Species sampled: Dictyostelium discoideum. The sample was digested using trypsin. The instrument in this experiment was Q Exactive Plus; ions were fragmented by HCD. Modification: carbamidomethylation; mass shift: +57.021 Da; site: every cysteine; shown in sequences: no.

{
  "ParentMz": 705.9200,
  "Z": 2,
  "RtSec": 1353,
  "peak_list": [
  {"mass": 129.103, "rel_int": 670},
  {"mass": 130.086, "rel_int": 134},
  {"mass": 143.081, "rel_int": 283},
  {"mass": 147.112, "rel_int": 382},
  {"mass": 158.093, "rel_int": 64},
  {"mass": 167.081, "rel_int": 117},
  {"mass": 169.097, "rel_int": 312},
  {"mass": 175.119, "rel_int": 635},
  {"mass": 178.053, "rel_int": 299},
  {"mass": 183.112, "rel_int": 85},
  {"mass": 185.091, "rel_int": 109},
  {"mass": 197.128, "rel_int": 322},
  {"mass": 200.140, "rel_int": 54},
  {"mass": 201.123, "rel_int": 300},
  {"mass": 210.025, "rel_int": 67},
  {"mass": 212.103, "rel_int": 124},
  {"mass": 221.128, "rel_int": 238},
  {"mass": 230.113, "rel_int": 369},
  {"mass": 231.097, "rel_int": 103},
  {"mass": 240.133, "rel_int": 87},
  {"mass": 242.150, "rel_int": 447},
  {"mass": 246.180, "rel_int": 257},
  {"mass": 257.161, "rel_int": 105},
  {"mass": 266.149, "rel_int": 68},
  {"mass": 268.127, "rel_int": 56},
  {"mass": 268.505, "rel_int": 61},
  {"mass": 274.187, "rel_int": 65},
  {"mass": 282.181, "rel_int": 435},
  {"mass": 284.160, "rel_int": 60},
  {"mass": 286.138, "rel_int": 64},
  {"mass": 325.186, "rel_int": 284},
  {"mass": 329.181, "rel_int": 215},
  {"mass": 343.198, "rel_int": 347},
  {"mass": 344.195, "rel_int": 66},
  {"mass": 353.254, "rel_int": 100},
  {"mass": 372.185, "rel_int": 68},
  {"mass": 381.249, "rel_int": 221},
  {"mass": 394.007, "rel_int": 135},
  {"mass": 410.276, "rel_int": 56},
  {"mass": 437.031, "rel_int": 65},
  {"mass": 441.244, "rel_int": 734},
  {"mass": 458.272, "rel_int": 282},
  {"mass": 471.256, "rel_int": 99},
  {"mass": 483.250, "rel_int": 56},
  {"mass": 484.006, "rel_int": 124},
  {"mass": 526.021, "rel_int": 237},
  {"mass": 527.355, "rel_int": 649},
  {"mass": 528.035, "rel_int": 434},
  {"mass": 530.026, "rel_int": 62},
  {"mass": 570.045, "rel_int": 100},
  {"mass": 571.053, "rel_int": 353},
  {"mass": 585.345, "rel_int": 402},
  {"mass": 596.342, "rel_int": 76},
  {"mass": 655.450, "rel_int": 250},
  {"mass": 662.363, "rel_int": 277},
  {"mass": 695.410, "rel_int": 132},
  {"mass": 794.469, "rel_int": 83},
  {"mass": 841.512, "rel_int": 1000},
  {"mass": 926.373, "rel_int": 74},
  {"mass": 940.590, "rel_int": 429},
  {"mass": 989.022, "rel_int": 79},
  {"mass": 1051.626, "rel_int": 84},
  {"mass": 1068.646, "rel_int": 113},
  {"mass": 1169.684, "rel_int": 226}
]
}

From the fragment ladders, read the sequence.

The precursor ion (m/z 705.9200, charge 2+) has a neutral mass of 1409.825 Da.

y fragments, read from the C-terminus, starting with one water and one proton (19.018):
y1 147.112: +128.094 = K
y2 246.180: +99.068 = V
y 527.355: +281.175 = a gap of unknown composition
y 655.450: +128.095 = K
y 841.512: +186.062 = possibly W, or A + D, or E + G (order not shown)
y 940.590: +99.078 = V
y 1068.646: +128.056 = Q
y 1169.684: +101.038 = T
Gap from the last y ion to MH+: 241.15 = possibly L/I + Q (order not shown)

Stepping through the b ions from the N-terminus, beginning from a proton (1.007):
b2 143.081: +142.074 = tentatively A + A
b3 242.150: +99.069 = V
b4 343.198: +101.048 = T
b5 471.256: +128.058 = Q

What the steps support is [142.074 Da]VTQV[186.062 Da]K[281.175 Da]VK; they leave the rest open.

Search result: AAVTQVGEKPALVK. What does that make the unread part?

AA accounts for the 142.074 gap (calc. 142.074).
GE accounts for the 186.062 gap (calc. 186.064).
PAL accounts for the 281.175 gap (calc. 281.174).
The peptide's calculated mass is 1409.824 Da.

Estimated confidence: firm
Assignments: 147.112 y1 +K; 246.180 y2 +V; 527.355 y5 +PAL; 655.450 y6 +K; 841.512 y8 +GE; 940.590 y9 +V; 1068.646 y10 +Q; 1169.684 y11 +T; 585.345 y11++; 143.081 b2 +AA; 242.150 b3 +V; 343.198 b4 +T; 471.256 b5 +Q; 129.103 y1-H2O; 130.086 y1-NH3; 1051.626 y10-NH3; 325.186 b4-H2O; 268.127 internal VGE-H2O; 282.181 internal PAL; 286.138 internal VGE; 329.181 internal VTQ; 381.249 internal PALV; 410.276 internal KPAL